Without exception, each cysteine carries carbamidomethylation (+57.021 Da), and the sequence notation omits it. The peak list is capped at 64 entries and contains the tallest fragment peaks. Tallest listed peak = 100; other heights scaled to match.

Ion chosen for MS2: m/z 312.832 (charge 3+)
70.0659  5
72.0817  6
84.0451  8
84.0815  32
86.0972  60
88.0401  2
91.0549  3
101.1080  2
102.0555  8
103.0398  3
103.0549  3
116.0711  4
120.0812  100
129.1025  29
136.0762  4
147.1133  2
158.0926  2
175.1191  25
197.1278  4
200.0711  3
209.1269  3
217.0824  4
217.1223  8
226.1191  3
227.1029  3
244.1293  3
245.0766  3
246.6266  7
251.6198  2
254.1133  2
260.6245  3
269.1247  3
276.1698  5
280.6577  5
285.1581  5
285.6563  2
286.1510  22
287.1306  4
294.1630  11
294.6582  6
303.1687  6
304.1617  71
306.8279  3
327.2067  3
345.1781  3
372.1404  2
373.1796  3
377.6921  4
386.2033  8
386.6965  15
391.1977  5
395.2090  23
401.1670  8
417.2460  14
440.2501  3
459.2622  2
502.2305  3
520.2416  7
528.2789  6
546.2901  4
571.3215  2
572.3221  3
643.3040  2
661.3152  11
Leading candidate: FKDELER, very high, 99%
Theoretical neutral mass: 935.4712 Da; Matched intensity: 73%; Backbone bonds with an ion: 6 of 6; Protein's organism: Saccharomyces cerevisiae
Labelled peaks:
175.12 → y1
304.16 → y2
417.25 → y3
209.13 → y3(2+)
546.29 → y4
661.32 → y5
395.21 → y6(2+)
276.17 → b2
391.20 → b3
520.24 → b4
260.62 → b4(2+)
158.09 → y1-NH3
286.15 → y2-H2O
528.28 → y4-H2O
643.30 → y5-H2O
386.20 → y6-H2O(2+)
386.70 → y6-NH3(2+)
502.23 → b4-H2O
251.62 → b4-H2O(2+)
306.83 → prec-H2O(3+)
217.08 → internal-DE-CO
244.13 → internal-KD
245.08 → internal-DE
84.05 → Imm-E-H2O
84.08 → Imm-K-NH3
86.10 → Imm-L/I
88.04 → Imm-D
101.11 → Imm-K
102.06 → Imm-E
120.08 → Imm-F

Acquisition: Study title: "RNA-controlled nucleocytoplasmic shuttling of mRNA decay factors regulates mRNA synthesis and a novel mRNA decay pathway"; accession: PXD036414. The sample was sourced from Saccharomyces cerevisiae. Conditions of this sample: treatment: anti-FLAG pull-down (bait Xrn1-FLAG); extract: SDS-PAGE in-gel tryptic digest. The protease used was trypsin. MS2 spectra: HCD, acquired on Q Exactive.